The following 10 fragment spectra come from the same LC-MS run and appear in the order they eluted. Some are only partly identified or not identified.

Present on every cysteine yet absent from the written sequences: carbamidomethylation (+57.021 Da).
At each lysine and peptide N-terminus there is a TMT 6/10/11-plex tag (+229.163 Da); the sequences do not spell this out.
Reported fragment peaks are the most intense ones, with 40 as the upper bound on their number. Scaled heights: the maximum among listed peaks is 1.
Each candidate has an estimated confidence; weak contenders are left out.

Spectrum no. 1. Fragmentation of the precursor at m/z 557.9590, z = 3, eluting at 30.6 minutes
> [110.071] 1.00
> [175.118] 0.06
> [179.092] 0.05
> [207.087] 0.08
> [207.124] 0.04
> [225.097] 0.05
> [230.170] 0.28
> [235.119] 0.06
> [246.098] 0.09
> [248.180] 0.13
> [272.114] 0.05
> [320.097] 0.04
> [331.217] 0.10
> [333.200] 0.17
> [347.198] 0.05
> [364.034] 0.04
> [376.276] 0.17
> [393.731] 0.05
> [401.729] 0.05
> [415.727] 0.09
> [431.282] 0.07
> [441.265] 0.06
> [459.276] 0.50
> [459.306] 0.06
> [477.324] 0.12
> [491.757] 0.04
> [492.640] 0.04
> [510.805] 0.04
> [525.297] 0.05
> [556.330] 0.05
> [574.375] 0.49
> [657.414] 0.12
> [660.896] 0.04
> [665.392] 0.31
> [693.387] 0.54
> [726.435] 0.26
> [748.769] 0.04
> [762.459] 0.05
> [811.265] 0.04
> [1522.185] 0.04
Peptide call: TQPHHST(ph)PTK
P(correct): 90%
Competing matches: TQPHHS(ph)TPTK, 5%
Same sequence; the site is what is uncertain.
Formula: C64[13C]8H117N18[15N]2O23P
Bonds covered: 8 of 9
Protein match: General transcription factor 3C polypeptide 1 (GTF3C1, Q12789)
Species: Homo sapiens
Peak labels (first sequence):
- y1, 376.276
- y2, 477.324
- y3, 574.375
- b1, 331.217
- b2, 459.276
- b3, 556.330
- b4, 693.387
- b4^2+, 347.198
- b5^2+, 415.727
- y4-H3PO4, 657.414
- b2-H2O, 441.265
- a2, 431.282
- a4, 665.392
- p-H3PO4^3+, 525.297
- int HS-H2O, 207.087
- int PH-CO, 207.124
- int HS, 225.097
- int PH, 235.119
- imm. H, 110.071
- intact tag, 230.170

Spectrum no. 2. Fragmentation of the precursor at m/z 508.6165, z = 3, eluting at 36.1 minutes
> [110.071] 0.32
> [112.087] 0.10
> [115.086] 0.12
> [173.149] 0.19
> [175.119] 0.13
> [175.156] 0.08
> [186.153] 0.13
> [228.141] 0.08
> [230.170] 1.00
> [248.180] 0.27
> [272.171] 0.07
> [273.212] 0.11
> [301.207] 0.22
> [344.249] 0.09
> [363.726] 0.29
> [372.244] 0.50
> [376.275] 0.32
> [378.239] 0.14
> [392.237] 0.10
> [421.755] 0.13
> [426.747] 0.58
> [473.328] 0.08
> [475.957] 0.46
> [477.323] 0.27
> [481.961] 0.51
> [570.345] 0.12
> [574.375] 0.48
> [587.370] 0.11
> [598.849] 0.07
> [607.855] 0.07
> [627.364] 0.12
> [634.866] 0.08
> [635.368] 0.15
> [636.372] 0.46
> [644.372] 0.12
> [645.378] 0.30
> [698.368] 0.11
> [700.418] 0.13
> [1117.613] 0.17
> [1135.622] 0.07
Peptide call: AAPTRGS(ph)PTK
P(correct): 99%
Formula: C57[13C]8H113N16[15N]2O21P
Bonds covered: 8 of 9
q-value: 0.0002
Protein match: ZZ-type zinc finger-containing protein 3 (ZZZ3, Q8IYH5)
Species: Homo sapiens
Peak labels:
- y1, 376.275
- y2, 477.323
- y3, 574.375
- b1, 301.207
- b2, 372.244
- b4, 570.345
- b5^2+, 363.726
- b6^2+, 392.237
- y5-H3PO4, 700.418
- b7-H3PO4^2+, 426.747
- a1, 273.212
- a2, 344.249
- p-H3PO4^3+, 475.957
- imm. R-NH3, 112.087
- intact tag, 230.170

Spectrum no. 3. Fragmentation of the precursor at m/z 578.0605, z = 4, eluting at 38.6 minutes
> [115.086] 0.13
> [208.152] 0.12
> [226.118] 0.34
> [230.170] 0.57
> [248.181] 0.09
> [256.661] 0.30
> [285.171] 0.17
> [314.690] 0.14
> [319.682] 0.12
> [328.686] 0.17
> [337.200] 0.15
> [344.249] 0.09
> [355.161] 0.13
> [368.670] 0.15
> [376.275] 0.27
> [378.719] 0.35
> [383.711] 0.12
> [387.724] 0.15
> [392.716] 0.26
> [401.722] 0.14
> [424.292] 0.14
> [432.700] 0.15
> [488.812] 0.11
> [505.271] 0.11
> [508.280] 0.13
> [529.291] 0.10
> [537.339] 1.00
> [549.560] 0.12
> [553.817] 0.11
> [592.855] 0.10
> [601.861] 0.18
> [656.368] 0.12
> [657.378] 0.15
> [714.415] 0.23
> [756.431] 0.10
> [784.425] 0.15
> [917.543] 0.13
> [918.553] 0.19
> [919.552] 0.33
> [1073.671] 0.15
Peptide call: RGS(ph)GSQPQEPENKK
P(correct): 95%
Formula: C86[13C]12H165N25[15N]3O33P
Bonds covered: 6 of 13
Protein match: Nuclear autoantigen Sp-100 (SP100, P23497)
Species: Homo sapiens
Peak labels:
- y1, 376.275
- y3^2+, 424.292
- y4^2+, 488.812
- y5, 1073.671
- y5^2+, 537.339
- y6^2+, 601.861
- y8^2+, 714.415
- y6-H2O^2+, 592.855
- y7-NH3^2+, 657.378
- b3-H3PO4^2+, 256.661
- b4-H3PO4^2+, 285.171
- b5-H3PO4, 656.368
- b5-H3PO4^2+, 328.686
- b5-H2O^2+, 368.670
- b6-H3PO4, 784.425
- b6-H3PO4^2+, 392.716
- b6-H2O^2+, 432.700
- b8-H3PO4^2+, 505.271
- int QP, 226.118
- int PQE, 355.161
- intact tag, 230.170

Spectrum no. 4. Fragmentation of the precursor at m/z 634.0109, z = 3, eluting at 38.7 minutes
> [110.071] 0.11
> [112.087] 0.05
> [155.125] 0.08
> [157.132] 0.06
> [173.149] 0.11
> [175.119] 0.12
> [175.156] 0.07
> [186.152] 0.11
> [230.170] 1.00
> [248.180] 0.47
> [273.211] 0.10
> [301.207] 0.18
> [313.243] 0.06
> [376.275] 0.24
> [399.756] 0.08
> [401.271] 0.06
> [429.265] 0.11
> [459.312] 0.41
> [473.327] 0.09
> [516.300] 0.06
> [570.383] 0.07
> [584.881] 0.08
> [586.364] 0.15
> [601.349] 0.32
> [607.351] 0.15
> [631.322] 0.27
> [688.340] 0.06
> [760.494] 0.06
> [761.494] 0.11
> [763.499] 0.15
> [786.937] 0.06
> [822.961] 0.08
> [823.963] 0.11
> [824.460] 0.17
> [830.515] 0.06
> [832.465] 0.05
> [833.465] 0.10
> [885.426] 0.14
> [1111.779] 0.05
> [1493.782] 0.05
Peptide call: AQSDGQS(ph)PSKK
P(correct): 98%
Formula: C69[13C]12H138N18[15N]3O28P
Bonds covered: 7 of 10
Protein match: A-kinase anchor protein 9 (AKAP9, Q99996)
Species: Homo sapiens
Peak labels:
- y1, 376.275
- y4^2+, 459.312
- b1, 301.207
- b2, 429.265
- b3, 516.300
- b4, 631.322
- b5, 688.340
- y7-H3PO4^2+, 586.364
- b7-H3PO4, 885.426
- a1, 273.211
- a2, 401.271
- p-H3PO4^3+, 601.349
- intact tag, 230.170

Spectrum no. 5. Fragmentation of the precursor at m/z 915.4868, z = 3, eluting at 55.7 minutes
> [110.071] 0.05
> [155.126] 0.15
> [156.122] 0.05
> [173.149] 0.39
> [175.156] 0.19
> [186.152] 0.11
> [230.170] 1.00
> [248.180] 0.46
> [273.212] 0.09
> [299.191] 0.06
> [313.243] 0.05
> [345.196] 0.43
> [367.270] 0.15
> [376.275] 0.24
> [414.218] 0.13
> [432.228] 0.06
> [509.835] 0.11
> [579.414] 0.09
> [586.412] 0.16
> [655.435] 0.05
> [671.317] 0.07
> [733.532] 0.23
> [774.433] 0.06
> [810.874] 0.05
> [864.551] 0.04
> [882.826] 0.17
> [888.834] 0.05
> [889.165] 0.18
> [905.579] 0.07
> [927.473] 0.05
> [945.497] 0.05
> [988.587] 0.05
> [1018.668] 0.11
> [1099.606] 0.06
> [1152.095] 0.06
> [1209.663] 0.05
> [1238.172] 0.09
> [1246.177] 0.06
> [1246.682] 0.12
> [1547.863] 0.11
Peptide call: S(ph)DQEAKPSTEDLGDKK
P(correct): 90%
Formula: C103[13C]16H199N24[15N]4O42P
Bonds covered: 6 of 15
Protein match: Small ubiquitin-related modifier 1 (SUMO1, P63165)
Species: Homo sapiens
Peak labels:
- y1, 376.275
- y2, 733.532
- y2^2+, 367.270
- y4, 905.579
- y5, 1018.668
- y5^2+, 509.835
- y10, 1547.863
- y10^2+, 774.433
- y12^2+, 988.587
- b2-H3PO4, 414.218
- b4-H3PO4, 671.317
- b6-H3PO4, 1099.606
- p-H3PO4^3+, 882.826
- intact tag, 230.170

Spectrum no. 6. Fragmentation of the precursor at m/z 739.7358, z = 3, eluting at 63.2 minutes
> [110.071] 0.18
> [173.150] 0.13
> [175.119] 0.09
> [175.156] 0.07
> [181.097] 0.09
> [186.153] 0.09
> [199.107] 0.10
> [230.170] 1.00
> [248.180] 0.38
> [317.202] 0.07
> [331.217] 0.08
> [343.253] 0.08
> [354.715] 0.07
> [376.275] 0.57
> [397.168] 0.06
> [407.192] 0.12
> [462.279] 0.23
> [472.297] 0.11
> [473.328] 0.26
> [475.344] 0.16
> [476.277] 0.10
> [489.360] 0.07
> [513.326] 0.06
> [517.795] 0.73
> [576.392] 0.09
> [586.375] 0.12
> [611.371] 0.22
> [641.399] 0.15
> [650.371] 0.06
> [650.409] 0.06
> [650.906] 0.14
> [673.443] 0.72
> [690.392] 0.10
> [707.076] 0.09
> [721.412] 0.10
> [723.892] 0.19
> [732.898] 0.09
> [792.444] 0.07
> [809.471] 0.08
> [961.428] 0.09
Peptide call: LERPPET(ph)PTVDPTVK
P(correct): 99%
Formula: C90[13C]8H164N21[15N]2O32P
Bonds covered: 7 of 14
Protein match: Chromodomain-helicase-DNA-binding protein 4 (CHD4, Q14839)
Species: Homo sapiens
Peak labels:
- y1, 376.275
- y2, 475.344
- y3, 576.392
- y4, 673.443
- b1, 343.253
- b2, 472.297
- b6^2+, 476.277
- b3-NH3, 611.371
- b4-NH3^2+, 354.715
- b7-H3PO4^2+, 517.795
- b11-H3PO4^2+, 723.892
- p-H3PO4^3+, 707.076
- int PT-H2O, 181.097
- int PT, 199.107
- intact tag, 230.170

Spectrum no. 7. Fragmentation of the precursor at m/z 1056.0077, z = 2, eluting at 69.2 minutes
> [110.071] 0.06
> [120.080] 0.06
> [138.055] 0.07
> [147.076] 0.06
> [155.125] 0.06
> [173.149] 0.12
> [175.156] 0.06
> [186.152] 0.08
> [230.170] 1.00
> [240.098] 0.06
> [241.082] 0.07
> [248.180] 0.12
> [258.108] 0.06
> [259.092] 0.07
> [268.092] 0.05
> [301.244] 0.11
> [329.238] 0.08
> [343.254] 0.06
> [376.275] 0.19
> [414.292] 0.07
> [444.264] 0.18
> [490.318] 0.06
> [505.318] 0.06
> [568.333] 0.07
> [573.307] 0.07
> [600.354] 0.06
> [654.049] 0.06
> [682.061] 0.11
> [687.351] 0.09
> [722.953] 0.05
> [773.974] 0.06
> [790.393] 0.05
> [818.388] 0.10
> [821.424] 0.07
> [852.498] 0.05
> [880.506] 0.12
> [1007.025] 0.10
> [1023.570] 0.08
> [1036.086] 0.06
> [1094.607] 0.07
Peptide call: VDENMTASTYS(ph)LNK
P(correct): 40%
Competing matches: VDENMTAS(ph)TYSLNK, 30%; VDENMTAST(ph)YSLNK, 30%
Same sequence; the site is what is uncertain.
Protein match: Protein TANC2 (TANC2, Q9HCD6)
Species: Homo sapiens
Peak labels (first sequence):
- y1, 376.275
- y2, 490.318
- b1, 329.238
- b2, 444.264
- b3, 573.307
- b4, 687.351
- b5, 818.388
- y7-H3PO4, 1023.570
- y8-H3PO4, 1094.607
- a1, 301.244
- a5, 790.393
- p-H3PO4^2+, 1007.025
- intact tag, 230.170

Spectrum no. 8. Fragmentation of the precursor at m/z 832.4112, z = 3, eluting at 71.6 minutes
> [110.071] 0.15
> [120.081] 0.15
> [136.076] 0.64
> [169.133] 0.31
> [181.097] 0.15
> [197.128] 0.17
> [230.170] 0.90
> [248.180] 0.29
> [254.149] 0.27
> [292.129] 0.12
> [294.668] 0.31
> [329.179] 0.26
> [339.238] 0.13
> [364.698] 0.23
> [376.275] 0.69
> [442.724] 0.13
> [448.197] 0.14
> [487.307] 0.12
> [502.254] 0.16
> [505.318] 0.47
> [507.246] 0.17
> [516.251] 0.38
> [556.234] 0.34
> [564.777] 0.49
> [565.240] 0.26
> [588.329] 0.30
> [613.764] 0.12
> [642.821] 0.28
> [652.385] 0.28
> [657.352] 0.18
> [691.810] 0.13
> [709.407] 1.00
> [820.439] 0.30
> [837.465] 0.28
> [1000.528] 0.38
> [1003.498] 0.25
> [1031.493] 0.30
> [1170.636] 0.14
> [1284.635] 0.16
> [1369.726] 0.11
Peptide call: RSDS(ph)ASSEPVGIYQGFEK
P(correct): 98%
Formula: C100[13C]8H170N25[15N]2O38P
Bonds covered: 11 of 17
Protein match: Protein kinase C delta type (PRKCD, Q05655)
Species: Homo sapiens
Peak labels:
- y1, 376.275
- y2, 505.318
- y3, 652.385
- y4, 709.407
- y5, 837.465
- y6, 1000.528
- y8, 1170.636
- b3, 588.329
- b3^2+, 294.668
- b8^2+, 565.240
- b9^2+, 613.764
- b11^2+, 691.810
- y2-H2O, 487.307
- y5-NH3, 820.439
- b4-H3PO4, 657.352
- b4-H3PO4^2+, 329.179
- b5-H3PO4^2+, 364.698
- b6-H2O^2+, 448.197
- b8-H3PO4, 1031.493
- b8-H3PO4^2+, 516.251
- b8-H2O^2+, 556.234
- b9-H3PO4^2+, 564.777
- b11-H3PO4, 1284.635
- b11-H3PO4^2+, 642.821
- int PV-CO, 169.133
- int PV, 197.128
- int PVG, 254.149
- int YQ, 292.129
- imm. F, 120.081
- imm. Y, 136.076
- intact tag, 230.170

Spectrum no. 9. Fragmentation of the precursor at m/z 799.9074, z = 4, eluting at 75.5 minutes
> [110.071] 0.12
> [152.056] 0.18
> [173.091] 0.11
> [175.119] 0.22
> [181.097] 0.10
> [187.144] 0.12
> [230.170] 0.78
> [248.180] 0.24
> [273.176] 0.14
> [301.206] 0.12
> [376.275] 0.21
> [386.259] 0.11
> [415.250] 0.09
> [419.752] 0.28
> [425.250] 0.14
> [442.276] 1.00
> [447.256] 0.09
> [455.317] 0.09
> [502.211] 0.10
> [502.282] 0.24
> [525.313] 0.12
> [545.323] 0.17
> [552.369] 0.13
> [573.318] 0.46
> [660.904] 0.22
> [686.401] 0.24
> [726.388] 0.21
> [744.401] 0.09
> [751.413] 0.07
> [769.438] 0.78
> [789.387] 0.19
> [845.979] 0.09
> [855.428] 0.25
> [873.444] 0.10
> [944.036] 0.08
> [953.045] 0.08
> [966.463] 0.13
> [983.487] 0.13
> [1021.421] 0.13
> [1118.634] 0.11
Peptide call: ANSALT(ph)PPKPESGLTLQESNT(ph)PGLR
P(correct): 95%
Formula: C126[13C]8H226N34[15N]2O49P2
Bonds covered: 7 of 24
Protein match: Specifically androgen-regulated gene protein (SARG, Q9BW04)
Species: Homo sapiens
Peak labels:
- y1, 175.119
- y4, 442.276
- b1, 301.206
- b2, 415.250
- b3, 502.282
- b4, 573.318
- b5, 686.401
- y4-NH3, 425.250
- y5-H3PO4, 525.313
- y7-H3PO4, 726.388
- y8-H3PO4, 855.428
- y9-H3PO4, 983.487
- b6-H3PO4, 769.438
- b9-H3PO4^2+, 660.904
- b13-H3PO4^2+, 845.979
- b15-H3PO4^2+, 953.045
- a4, 545.323
- int PK, 455.317
- int PPK, 552.369
- intact tag, 230.170

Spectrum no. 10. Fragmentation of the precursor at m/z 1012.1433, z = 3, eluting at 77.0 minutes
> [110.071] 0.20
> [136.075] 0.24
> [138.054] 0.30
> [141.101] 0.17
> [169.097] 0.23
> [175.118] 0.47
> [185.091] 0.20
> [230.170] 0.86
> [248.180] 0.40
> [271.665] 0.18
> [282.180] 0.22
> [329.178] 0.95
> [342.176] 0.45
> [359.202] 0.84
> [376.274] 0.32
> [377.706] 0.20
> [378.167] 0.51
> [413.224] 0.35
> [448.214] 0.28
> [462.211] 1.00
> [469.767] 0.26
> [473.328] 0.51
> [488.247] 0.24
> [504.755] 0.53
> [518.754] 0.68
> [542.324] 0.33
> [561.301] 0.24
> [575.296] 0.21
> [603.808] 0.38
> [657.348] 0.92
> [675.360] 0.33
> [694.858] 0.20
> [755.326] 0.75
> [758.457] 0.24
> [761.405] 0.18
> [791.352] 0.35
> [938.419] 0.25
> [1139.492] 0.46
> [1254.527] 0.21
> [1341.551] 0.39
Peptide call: RS(ph)SDPALIGLSTSVSDSNFSSEEPSR
P(correct): 60%
Competing matches: RSS(ph)DPALIGLSTSVSDSNFSSEEPSR, 35%
Same sequence; the site is what is uncertain.
Protein match: Partitioning defective 3 homolog (PARD3, Q8TEW0)
Species: Homo sapiens
Peak labels (first sequence):
- y1, 175.118
- y3, 359.202
- y4, 488.247
- y7, 791.352
- y8, 938.419
- y10, 1139.492
- y11, 1254.527
- y12, 1341.551
- b4, 755.326
- b4^2+, 378.167
- b6^2+, 462.211
- b7^2+, 518.754
- b8^2+, 575.296
- b9^2+, 603.808
- y3-NH3, 342.176
- b3-H3PO4, 542.324
- b3-H3PO4^2+, 271.665
- b4-H3PO4, 657.348
- b4-H3PO4^2+, 329.178
- b5-H3PO4^2+, 377.706
- b6-H3PO4^2+, 413.224
- b7-H3PO4^2+, 469.767
- b11-H2O^2+, 694.858
- int PA-CO, 141.101
- int PA, 169.097
- int PS, 185.091
- int PAL, 282.180
- intact tag, 230.170

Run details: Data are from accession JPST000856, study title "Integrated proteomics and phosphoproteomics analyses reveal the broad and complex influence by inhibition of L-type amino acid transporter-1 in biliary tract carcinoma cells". Sample organism: Homo sapiens. Proteins were cut into peptides with trypsin. These spectra were measured on Q Exactive.